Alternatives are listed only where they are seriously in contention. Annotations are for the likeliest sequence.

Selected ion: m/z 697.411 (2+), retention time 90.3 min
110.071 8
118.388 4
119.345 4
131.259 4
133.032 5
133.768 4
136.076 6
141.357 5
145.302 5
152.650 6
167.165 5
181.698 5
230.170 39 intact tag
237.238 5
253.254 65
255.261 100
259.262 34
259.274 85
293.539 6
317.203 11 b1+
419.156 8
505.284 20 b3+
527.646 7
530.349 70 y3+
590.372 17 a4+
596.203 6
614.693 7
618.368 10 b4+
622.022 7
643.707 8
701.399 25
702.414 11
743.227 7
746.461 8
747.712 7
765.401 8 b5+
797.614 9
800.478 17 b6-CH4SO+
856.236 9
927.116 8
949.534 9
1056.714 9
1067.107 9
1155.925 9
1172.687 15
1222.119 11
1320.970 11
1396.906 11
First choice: (+229.16)-STSLM(+15.99)VPGK(+229.16) - 98%
PTMs: a TMT 6/10/11-plex tag on the N-terminus, oxidation on M5 and a TMT 6/10/11-plex tag on K9 | Theoretical neutral mass: 1392.8052 Da | Bonds covered: 5 of 8 | Observed mass: 1392.807 Da

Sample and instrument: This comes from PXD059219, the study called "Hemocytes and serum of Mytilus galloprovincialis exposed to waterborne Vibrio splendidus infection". Organism: Mytilus galloprovincialis. Proteolysis: trypsin. Data acquired on LTQ Orbitrap Elite.